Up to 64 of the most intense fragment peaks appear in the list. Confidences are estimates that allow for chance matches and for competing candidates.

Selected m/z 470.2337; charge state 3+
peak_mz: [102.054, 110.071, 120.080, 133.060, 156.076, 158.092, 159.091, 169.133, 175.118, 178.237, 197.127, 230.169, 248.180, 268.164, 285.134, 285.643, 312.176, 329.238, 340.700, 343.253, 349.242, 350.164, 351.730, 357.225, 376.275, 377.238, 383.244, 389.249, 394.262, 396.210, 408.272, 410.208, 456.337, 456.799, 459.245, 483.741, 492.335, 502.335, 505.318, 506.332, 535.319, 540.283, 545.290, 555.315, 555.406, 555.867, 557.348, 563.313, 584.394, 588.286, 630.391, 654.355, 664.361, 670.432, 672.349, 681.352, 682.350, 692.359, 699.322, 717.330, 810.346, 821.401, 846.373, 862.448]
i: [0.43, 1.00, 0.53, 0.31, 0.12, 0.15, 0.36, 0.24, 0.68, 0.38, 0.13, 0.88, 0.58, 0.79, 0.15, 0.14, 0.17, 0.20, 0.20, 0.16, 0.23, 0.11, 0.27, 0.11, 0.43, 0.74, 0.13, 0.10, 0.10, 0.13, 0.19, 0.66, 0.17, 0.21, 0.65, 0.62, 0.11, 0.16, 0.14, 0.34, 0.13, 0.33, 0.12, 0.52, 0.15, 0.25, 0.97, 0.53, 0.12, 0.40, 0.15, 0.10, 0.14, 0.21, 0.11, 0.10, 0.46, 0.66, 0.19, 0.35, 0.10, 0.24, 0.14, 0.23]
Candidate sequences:
1. (+229.16)-FWEEEFHR (confidence 99%)
Monoisotopic mass: 1407.6774 Da | Precursor error: +1.3 ppm | Share of listed intensity explained: 44% | Bond coverage: 7 of 7 | Protein match: Cysteine--tRNA ligase, cytoplasmic (CARS1, A0ABI7W6C8) | Order taken from the database: none
Labelled peaks: 102.05: immonium E | 110.07: immonium H | 120.08: immonium F | 158.09: y1-17 | 159.09: immonium W | 175.12: y1 | 230.17: intact tag | 285.64: y4-18^2 | 312.18: y2 | 349.24: a1 | 350.16: y5-18^2 | 377.24: b1 | 459.25: y3 | 535.32: a2 | 563.31: b2 | 588.29: y4 | 664.36: a3 | 692.36: b3 | 699.32: y5-18 | 717.33: y5 | 821.40: b4 | 846.37: y6

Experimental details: Sample species: Felis catus. Conditions of this sample: material: kidney cortex. The proteins underwent trypsin digestion. Spectra were acquired on Orbitrap Fusion Lumos.